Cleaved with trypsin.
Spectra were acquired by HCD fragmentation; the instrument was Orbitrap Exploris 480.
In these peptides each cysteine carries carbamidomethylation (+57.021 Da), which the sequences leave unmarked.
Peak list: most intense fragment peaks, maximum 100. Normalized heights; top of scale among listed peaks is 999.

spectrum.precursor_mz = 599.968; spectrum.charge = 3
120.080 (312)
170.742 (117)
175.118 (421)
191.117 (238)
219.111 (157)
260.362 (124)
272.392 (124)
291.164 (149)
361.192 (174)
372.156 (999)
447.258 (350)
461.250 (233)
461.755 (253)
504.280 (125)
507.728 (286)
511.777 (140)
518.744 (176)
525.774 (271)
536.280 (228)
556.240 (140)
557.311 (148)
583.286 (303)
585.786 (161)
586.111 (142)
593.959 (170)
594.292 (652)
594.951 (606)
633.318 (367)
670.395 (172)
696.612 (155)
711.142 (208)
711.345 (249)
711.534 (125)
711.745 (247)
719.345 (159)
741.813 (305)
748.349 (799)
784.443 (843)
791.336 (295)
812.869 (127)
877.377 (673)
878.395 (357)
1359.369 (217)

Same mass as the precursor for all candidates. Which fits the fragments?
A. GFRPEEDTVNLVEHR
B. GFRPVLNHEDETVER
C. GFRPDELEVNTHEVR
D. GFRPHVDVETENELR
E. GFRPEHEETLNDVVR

Result: B, GFRPVLNHEDETVER.

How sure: 0.99
Ions assigned:
imm. F 120.080
y1+ 175.118
b3+ 361.192
b8++ 461.250
b8++ M+1 461.755
y4+ 504.280
y8++ 507.728
b9++ 525.774
y9-NH3++ 556.240
b5+ 557.311
b10++ 583.286
p-H2O+++ 593.959
p-NH3+++ 594.292
y5+ 633.318
b6+ 670.395
y12++ 719.345
y6+ 748.349
b7+ 784.443
y7+ 877.377